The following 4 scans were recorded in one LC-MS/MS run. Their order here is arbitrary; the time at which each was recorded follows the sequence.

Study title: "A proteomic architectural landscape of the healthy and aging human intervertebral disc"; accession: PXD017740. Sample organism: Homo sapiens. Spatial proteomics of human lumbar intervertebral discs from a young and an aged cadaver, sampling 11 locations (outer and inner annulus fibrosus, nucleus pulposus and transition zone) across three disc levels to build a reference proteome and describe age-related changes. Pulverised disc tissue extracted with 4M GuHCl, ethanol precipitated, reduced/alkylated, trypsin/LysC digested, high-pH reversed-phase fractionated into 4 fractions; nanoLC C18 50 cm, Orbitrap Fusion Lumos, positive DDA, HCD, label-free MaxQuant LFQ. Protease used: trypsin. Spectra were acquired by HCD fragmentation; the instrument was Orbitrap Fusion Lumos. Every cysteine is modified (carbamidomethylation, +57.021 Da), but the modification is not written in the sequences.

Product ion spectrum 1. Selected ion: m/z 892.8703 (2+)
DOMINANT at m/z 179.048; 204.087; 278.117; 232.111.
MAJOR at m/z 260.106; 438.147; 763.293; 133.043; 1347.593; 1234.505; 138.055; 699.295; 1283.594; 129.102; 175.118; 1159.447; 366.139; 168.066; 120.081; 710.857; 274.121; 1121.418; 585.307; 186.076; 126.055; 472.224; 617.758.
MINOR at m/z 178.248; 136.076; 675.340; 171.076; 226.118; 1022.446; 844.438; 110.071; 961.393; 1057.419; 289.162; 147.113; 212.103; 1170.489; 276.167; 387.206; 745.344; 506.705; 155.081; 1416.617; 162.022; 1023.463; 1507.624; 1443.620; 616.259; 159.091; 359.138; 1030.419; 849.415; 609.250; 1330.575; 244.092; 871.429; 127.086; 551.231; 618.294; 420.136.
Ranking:
1) KENDEM(ox)PTCLLCVC (prob. 0.99)
Fragment annotation:
133.043 → imm(C(cam))
179.048 → y1
260.106 → y2-H2O
278.117 → y2
359.138 → PTC internal
387.206 → CLL internal
420.136 → y3-H2O
438.147 → y3
472.224 → PTCL internal
551.231 → y4
585.307 → PTCLL internal
609.250 → b10-NH3^2+
616.259 → b5
617.758 → b10^2+
699.295 → b6-CH4SO
763.293 → b6
961.393 → b8
1022.446 → y8
1057.419 → b9-CH4SO
1121.418 → b9
1234.505 → b10
1283.594 → b11-CH4SO
1330.575 → b11-NH3
1347.593 → b11
1443.620 → b12-CH4SO
1507.624 → b12
tR = 84.1 min

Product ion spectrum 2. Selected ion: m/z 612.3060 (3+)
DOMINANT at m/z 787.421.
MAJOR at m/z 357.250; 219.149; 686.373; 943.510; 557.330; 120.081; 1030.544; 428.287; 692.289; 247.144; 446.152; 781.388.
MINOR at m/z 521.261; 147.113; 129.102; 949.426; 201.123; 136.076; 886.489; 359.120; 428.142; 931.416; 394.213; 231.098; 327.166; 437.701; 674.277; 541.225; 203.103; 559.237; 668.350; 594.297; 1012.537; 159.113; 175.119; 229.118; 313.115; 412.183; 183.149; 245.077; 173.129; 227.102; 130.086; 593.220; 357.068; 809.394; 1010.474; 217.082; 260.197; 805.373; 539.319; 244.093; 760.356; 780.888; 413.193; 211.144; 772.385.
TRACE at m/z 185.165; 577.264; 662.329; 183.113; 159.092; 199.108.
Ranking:
1) VFSN(deam)GADLSGVTEEAPLK (prob. 0.95)
Fragment annotation:
120.081 → imm(F)
129.102 → y1-H2O
130.086 → y1-NH3
147.113 → y1
173.129 → LS-CO internal
183.113 → LS-H2O internal
183.149 → PL-CO internal
201.123 → LS internal
203.103 → TE-CO internal
211.144 → PL internal
219.149 → a2
229.118 → DL internal
231.098 → TE internal
244.093 → N(deam)GA internal
247.144 → b2
260.197 → y2
357.250 → y3
359.120 → N(deam)GAD internal
394.213 → y7^2+
428.287 → y4
539.319 → y5-H2O
557.330 → y5
577.264 → b6
674.277 → b7-H2O
686.373 → y6
692.289 → b7
787.421 → y7
805.373 → b8
886.489 → y8
931.416 → b10-H2O
943.510 → y9
949.426 → b10
1012.537 → y10-H2O
1030.544 → y10
tR = 102.3 min

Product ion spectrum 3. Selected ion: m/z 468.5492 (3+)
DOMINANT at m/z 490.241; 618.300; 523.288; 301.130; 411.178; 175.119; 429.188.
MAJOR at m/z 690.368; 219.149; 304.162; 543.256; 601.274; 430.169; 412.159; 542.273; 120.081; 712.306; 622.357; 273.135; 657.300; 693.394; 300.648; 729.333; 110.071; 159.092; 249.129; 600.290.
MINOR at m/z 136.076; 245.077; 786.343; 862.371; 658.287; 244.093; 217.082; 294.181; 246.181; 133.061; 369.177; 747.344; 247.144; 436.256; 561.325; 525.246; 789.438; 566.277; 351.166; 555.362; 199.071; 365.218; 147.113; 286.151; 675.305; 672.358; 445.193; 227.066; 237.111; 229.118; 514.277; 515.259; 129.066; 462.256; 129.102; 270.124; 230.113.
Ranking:
1) HYQIN(deam)Q(deam)QWER (prob. 0.98)
Fragment annotation:
110.071 → imm(H)
136.076 → imm(Y)
159.092 → imm(W)
175.119 → y1
217.082 → N(deam)Q(deam)-CO internal
229.118 → IN(deam) internal
237.111 → y3-NH3^2+
245.077 → N(deam)Q(deam) internal
273.135 → a2
286.151 → y2-H2O
300.648 → y4-H2O^2+
301.130 → b2
304.162 → y2
411.178 → b3-H2O
412.159 → b3-NH3
429.188 → b3
490.241 → y3
514.277 → a4
525.246 → b4-NH3
542.273 → b4
543.256 → y8-H2O^2+
600.290 → y4-H2O
601.274 → y4-NH3
618.300 → y4
657.300 → b5
729.333 → y5-H2O
747.344 → y5
786.343 → b6
862.371 → y6
tR = 38.9 min

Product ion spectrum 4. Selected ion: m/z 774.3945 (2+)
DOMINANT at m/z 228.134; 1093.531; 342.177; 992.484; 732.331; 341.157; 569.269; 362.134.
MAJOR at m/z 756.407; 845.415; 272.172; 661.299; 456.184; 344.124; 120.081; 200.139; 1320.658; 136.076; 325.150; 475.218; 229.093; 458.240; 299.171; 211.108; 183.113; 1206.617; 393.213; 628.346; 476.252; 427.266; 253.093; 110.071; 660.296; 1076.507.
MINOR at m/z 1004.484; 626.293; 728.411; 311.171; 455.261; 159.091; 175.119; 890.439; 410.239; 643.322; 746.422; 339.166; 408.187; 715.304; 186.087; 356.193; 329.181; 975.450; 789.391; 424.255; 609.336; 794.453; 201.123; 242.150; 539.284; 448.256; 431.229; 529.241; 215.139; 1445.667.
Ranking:
1) LNNLTFLYLDHNA (prob. 0.99)
Fragment annotation:
110.071 → imm(H)
120.081 → imm(F)
136.076 → imm(Y)
186.087 → y2-H2O
200.139 → a2
211.108 → b2-NH3
215.139 → LT internal
228.134 → b2
229.093 → NN internal
253.093 → DH internal
311.171 → NLT-H2O internal
325.150 → b3-NH3
329.181 → NLT internal
341.157 → y3
342.177 → b3
427.266 → a4
455.261 → b4
456.184 → y4
476.252 → NLTF internal
529.241 → YLDH internal
539.284 → b5-NH3
569.269 → y5
715.304 → y6-NH3
732.331 → y6
845.415 → y7
975.450 → y8-NH3
992.484 → y8
1076.507 → y9-NH3
1093.531 → y9
1206.617 → y10
1320.658 → y11
tR = 117.8 min